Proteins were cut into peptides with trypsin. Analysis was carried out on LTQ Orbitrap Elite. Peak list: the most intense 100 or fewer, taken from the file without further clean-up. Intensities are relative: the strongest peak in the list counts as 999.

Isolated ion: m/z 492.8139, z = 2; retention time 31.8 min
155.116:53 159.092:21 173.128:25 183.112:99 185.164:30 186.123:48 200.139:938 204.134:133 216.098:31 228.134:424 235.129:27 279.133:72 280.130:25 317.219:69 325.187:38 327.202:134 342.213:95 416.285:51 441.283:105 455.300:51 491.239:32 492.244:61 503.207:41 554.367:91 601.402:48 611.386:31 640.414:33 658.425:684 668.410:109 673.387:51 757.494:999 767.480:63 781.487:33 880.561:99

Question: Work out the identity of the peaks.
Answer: 204.134 = y2 +GK, 317.219 = y3 +I, 416.285 = y4 +V, 601.402 = y5 +K(cam), 658.425 = y6 +G, 757.494 = y7 +V, 228.134 = b2 +NL, 327.202 = b3 +V, 668.410 = b6 +GK(cam)V, 781.487 = b7 +I, 186.123 = y2-H2O, 200.139 = a2, 640.414 = a6, 342.213 = internal VGK(cam), 441.283 = internal VGK(cam)V, 455.300 = internal LVGK(cam)

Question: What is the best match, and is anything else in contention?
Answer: NLVGK(cam)VIGK
Conf.: 90%

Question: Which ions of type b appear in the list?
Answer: b2, b3, b6 and b7.

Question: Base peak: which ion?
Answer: The m/z 757.494 peak is y7, meaning the last 7 residues (VGKVIGK), charge 1+.